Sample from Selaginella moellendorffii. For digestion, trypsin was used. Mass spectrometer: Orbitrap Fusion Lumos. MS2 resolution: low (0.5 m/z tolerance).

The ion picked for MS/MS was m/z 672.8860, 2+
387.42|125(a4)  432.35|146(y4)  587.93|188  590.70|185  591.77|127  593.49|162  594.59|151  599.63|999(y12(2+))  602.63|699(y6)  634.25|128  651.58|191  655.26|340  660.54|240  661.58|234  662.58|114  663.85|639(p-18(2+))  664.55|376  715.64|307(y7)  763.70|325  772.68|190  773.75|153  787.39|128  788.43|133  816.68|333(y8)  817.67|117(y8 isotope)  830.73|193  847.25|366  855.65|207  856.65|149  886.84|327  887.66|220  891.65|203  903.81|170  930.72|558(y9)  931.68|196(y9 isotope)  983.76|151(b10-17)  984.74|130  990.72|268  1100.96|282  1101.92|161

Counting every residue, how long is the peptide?
Its length is 13 residues.

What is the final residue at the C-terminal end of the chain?
Arginine [R].

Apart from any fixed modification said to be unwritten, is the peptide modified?
No modification to report.

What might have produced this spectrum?
FPGLNTLGLSVAR (99%)

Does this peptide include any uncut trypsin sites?
No site was missed.

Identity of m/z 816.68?
Peak m/z 816.68 -> y8: the last 8 residues (TLGLSVAR), charge 1+.

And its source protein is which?
Germin-like protein (SELMODRAFT_104757, D8RXU5), residues 87 to 99 (shared; other genes: 1).

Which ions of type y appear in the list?
y4, y6, y7, y8, y9 and y12.